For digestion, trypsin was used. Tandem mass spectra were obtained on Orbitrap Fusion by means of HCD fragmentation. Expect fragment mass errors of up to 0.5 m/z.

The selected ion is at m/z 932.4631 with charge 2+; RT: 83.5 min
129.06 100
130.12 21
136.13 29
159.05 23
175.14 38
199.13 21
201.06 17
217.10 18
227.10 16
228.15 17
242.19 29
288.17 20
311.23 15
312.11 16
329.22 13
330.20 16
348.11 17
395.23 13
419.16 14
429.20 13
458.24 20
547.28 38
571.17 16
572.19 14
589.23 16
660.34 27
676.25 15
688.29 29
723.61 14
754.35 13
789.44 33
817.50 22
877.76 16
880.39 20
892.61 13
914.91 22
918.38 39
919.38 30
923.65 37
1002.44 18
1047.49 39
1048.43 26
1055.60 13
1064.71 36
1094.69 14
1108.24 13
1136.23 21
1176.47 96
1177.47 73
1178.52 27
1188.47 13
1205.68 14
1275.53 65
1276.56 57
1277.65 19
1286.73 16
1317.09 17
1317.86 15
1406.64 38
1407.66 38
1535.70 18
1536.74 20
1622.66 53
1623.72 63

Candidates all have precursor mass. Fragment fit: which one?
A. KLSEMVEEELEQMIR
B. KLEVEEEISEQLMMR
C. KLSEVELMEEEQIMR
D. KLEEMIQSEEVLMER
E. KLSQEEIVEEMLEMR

The answer is KLSEMVEEELEQMIR, option A.

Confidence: 0.99
What each peak is: y1 = 175.14, b2 = 242.19, y2 = 288.17, b3-H2O = 311.23, b3-NH3 = 312.11, b3 = 329.22, y3 = 419.16, b4 = 458.24, y4 = 547.28, b5-H2O = 571.17, b5 = 589.23, a6 = 660.34, y5 = 676.25, b6 = 688.29, b12++ = 723.61, y6 = 789.44, b7 = 817.50, y7 = 918.38, y7 isotope = 919.38, precursor-H2O++ = 923.65, y8 = 1047.49, y8 isotope = 1048.43, y9 = 1176.47, y9 isotope = 1177.47, b10 = 1188.47, y10 = 1275.53, y10 isotope = 1276.56, y11 = 1406.64, y11 isotope = 1407.66, y12 = 1535.70, y12 isotope = 1536.74, y13 = 1622.66, y13 isotope = 1623.72